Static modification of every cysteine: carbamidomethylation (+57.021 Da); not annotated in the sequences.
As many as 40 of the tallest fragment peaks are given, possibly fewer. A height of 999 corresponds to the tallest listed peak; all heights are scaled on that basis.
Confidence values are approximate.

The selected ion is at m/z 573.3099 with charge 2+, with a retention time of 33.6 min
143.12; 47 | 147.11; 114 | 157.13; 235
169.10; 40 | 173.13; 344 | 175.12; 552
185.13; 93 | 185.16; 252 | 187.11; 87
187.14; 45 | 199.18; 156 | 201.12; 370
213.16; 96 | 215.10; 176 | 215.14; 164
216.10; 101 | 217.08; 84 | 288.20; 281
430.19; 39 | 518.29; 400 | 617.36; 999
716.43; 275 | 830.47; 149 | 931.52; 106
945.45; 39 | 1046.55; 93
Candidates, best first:
1. VDTNVVTQ[Deamidated]IR - 98%
Molecular formula: C48H84N14O18
Theoretical neutral mass: 1144.6088 Da
Matched intensity: 76%
Cleavages seen: 8 of 9
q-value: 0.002
Observed mass: 1144.605 Da
Order taken from the database: T7-Q8
Peak identities:
175.12 → y1 +R
288.20 → y2 +I
518.29 → y4 +TQ[Deamidated]
617.36 → y5 +V
716.43 → y6 +V
830.47 → y7 +N
931.52 → y8 +T
1046.55 → y9 +D
215.10 → b2 +VD
430.19 → b4 +TN
187.11 → a2
173.13 → int(VT-CO)
201.12 → int(VT)
216.10 → int(TN)
217.08 → int(DT)

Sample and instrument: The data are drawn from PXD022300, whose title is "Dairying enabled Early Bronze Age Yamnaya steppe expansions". Recorded for this sample: organism: Homo sapiens; material: dental calculus (ancient). Digest: trypsin. For these measurements the instrument was Q Exactive HF.